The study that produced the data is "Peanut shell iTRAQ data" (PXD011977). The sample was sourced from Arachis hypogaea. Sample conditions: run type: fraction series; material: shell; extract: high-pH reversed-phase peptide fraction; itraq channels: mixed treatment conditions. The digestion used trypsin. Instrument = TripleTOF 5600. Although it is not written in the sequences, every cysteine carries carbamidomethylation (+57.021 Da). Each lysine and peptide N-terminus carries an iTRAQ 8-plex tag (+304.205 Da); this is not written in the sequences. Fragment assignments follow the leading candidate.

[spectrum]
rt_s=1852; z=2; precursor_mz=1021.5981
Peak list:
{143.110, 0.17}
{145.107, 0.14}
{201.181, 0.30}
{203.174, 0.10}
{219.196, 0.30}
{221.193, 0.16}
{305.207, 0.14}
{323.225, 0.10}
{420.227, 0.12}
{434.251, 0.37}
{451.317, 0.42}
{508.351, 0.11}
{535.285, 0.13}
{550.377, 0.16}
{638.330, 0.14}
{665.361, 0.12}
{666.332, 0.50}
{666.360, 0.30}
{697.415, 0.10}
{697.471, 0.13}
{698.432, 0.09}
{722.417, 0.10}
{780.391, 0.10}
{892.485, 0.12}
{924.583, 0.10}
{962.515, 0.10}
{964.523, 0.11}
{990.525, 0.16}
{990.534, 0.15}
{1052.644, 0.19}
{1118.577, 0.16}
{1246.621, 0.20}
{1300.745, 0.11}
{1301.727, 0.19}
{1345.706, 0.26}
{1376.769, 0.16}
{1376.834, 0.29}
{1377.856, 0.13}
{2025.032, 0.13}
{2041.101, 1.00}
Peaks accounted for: 451.317 = y1+ | 550.377 = y2+ | 924.583 = y5+ | 1052.644 = y6+ | 1376.834 = y9+ | 434.251 = b1+ | 666.332 = b3+ | 990.525 = b6+ | 1118.577 = b7+ | 1246.621 = b8+ | 1345.706 = b9+
Top candidate: ETMPNIQQVFVK (firm, 99%)
Molecular formula: C78[13C]14H152N22[15N]2O25S; Monoisotopic mass: 2041.1492 Da; Error: +15.9 ppm; Cleavages seen: 8 of 11; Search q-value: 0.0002; Neutral mass: 2041.182 Da